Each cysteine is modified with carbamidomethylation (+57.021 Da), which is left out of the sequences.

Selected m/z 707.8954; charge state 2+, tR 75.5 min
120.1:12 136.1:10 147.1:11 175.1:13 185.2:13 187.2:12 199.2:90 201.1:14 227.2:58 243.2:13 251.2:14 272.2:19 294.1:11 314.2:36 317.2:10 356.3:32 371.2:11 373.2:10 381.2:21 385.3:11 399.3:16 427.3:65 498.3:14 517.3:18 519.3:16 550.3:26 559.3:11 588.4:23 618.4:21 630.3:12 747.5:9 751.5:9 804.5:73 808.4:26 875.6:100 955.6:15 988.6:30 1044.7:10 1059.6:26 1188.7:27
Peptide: IIEAIAGEVSDAVK (99%)
Elemental formula: C62H107N15O22
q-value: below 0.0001
Taxon: Salmonella phage
Measured neutral mass: 1413.776 Da
Fragment matches:
120.1 12 unknown
136.1 10 unknown
147.1 11 y1
175.1 13 unknown
185.2 13 unknown
187.2 12 unknown
199.2 90 a2
201.1 14 unknown
227.2 58 b2
243.2 13 unknown
251.2 14 unknown
272.2 19 unknown
294.1 11 unknown
314.2 36 unknown
317.2 10 y3
356.3 32 b3
371.2 11 unknown
373.2 10 unknown
381.2 21 unknown
385.3 11 unknown
399.3 16 a4
427.3 65 b4
498.3 14 unknown
517.3 18 unknown
519.3 16 y5
550.3 26 unknown
559.3 11 unknown
588.4 23 unknown
618.4 21 y6
630.3 12 unknown
747.5 9 y7
751.5 9 unknown
804.5 73 y8
808.4 26 unknown
875.6 100 y9
955.6 15 a10
988.6 30 y10
1044.7 10 unknown
1059.6 26 y11
1188.7 27 y12

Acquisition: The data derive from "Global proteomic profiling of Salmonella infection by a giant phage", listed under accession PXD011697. Biological source: Salmonella phage SPN3US. Experimental condition: material: cells; medium: M9CA medium with glucose. Protein cleavage by trypsin. Data acquired on Orbitrap Fusion Lumos. MS2 resolution: low (0.5 m/z tolerance).